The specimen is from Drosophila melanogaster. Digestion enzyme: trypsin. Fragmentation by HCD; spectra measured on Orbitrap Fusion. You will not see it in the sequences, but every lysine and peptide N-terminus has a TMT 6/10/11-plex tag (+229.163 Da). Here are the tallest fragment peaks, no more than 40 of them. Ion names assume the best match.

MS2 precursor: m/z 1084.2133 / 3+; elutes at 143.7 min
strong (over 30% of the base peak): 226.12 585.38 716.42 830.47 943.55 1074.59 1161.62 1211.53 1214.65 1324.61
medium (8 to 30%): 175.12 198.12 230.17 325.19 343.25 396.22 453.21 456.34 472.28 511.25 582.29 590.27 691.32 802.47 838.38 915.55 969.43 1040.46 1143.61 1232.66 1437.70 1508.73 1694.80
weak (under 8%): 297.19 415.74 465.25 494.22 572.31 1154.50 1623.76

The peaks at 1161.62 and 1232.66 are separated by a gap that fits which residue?
Gap: 71.04 | Match: alanine (A) | Residue mass: 71.04

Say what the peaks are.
{"175.12": "y1 +R", "453.21": "y3 +YD", "590.27": "y4 +H", "691.32": "y5 +T", "838.38": "y6 +F", "969.43": "y7 +M", "1040.46": "y8 +A", "1154.50": "y9 +N", "1211.53": "y10 +G", "1324.61": "y11 +L", "1437.70": "y12 +I", "1508.73": "y13 +A", "1623.76": "y14 +D", "1694.80": "y15 +A", "343.25": "b1 +L", "456.34": "b2 +L", "585.38": "b3 +E", "716.42": "b4 +M", "830.47": "b5 +N", "943.55": "b6 +L", "1074.59": "b7 +M", "1161.62": "b8 +S", "1232.66": "b9 +A", "1143.61": "b8-H2O", "1214.65": "b9-H2O", "802.47": "a5", "915.55": "a6", "198.12": "int PQ-CO", "226.12": "int PQ", "325.19": "int PQV", "396.22": "int APQV", "511.25": "int PQVAD", "582.29": "int PQVADA", "230.17": "cleaved tag"}

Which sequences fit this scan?
LLEMNLMSAPQVADAILGNAMFTHYDR, near certain, 99%

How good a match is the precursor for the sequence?
Error -0.2 ppm vs. calculated m/z 1084.2135.

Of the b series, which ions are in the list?
b1, b2, b3, b4, b5, b6, b7, b8 and b9.